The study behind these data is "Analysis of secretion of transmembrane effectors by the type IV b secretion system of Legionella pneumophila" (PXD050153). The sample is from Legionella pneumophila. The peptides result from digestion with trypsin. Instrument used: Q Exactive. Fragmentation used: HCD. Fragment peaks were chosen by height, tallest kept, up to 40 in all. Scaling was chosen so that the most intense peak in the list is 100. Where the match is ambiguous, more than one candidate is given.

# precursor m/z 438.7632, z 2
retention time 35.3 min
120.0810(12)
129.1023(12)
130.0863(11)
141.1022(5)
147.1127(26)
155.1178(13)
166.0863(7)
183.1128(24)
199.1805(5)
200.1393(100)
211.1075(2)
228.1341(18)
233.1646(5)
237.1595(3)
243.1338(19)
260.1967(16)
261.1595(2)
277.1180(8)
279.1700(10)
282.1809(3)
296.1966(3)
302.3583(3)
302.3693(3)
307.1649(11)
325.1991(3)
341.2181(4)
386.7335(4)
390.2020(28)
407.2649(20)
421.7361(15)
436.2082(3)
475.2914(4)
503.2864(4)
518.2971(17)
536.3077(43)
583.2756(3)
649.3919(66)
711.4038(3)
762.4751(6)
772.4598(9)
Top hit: NLIEFIK - 0.45; alternatively NILEFLK - 0.45; alternatively NIIEFLK - 0.05
Leucine and isoleucine cannot be told apart here.
Ion assignments (top candidate):
120.0810  Imm-F
129.1023  y1-H2O
130.0863  y1-NH3
147.1127  y1
200.1393  a2
211.1075  b2-NH3
228.1341  b2
233.1646  int. FI-CO
243.1338  int. IE
260.1967  y2
261.1595  int. FI
277.1180  int. EF
325.1991  y5++
341.2181  b3
390.2020  int. IEF
407.2649  y3
503.2864  int. LIEF
518.2971  y4-H2O
536.3077  y4
649.3919  y5
762.4751  y6